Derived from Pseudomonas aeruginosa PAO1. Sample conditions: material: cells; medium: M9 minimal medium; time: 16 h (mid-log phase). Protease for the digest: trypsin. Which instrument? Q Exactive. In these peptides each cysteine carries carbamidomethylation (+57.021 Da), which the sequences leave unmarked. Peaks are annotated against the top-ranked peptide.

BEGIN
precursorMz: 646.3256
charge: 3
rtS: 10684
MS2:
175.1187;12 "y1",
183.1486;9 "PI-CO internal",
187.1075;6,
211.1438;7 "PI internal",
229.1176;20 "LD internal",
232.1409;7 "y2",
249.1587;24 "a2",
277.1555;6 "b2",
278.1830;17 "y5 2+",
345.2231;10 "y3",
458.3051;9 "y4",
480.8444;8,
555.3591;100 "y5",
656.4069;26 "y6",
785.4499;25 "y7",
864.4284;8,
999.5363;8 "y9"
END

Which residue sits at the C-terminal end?
R, that is, arginine.

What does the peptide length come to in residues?
Number of residues: 17.

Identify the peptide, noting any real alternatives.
{"YLDDNGFLDVETPILGR": 0.99}